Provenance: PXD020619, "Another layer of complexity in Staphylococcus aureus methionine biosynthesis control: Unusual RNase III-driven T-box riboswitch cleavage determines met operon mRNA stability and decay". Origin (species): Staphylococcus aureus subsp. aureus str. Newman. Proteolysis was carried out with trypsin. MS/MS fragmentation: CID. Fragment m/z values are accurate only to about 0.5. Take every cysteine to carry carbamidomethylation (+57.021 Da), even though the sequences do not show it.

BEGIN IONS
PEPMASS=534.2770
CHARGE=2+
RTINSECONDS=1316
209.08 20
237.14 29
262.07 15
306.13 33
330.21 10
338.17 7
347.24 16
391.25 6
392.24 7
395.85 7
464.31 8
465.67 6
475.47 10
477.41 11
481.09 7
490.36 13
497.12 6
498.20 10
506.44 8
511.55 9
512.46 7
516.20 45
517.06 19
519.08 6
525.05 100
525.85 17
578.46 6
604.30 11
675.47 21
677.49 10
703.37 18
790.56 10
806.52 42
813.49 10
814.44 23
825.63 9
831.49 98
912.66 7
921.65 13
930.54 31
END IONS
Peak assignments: {"y(2)": 262.07, "y(3)": 391.25, "y(4)": 490.36, "y(5)": 604.30, "y(6)": 703.37, "y(7)": 831.49, "y(8)": 930.54, "y(8)(2+)": 465.67, "b(2)": 237.14, "b(4)": 464.31, "b(5)": 578.46, "b(6)": 677.49, "b(7)": 806.52, "b(8)": 921.65, "y(7)-H2O": 813.49, "y(7)-NH3": 814.44, "y(8)-H2O": 912.66, "b(3)-H2O": 347.24, "a(2)": 209.08, "precursor-H2O(2+)": 525.05}
Proposed peptides:
  HVQVNVEDK [secure]
Modified residues: none
Share of listed intensity explained: 65%
Bond coverage: 8 of 8
Precursor neutral mass: 1066.539 Da